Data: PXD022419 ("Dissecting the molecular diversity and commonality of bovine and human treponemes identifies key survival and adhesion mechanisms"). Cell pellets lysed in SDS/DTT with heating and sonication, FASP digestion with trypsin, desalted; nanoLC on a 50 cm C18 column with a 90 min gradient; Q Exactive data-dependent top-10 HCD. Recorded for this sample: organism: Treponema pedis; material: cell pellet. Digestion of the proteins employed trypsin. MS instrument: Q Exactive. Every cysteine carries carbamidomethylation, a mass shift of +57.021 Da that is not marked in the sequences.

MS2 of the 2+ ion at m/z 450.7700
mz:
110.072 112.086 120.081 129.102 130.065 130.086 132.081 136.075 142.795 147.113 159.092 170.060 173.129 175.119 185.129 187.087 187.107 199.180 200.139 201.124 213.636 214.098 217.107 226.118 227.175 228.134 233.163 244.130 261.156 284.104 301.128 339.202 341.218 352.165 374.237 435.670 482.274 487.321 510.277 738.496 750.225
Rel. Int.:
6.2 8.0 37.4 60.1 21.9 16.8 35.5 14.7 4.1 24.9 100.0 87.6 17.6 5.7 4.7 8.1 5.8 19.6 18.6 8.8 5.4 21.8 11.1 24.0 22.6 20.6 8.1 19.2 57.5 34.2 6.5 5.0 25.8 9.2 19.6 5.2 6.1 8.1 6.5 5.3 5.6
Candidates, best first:
1) WNILLNK, probability 98%
Modified residues: none; Elemental formula: C43H69N11O10; Theoretical neutral mass: 899.5229 Da; Error: +2.8 ppm; Intensity explained: 45%
Explained peaks:
  159.09 immonium W
  129.10 y1-H2O
  261.16 y2
  284.10 b2-NH3
  341.22 int(NIL)
  147.11 y1
  374.24 y3
  244.13 y2-NH3
  130.09 y1-NH3
  487.32 y4
  301.13 b2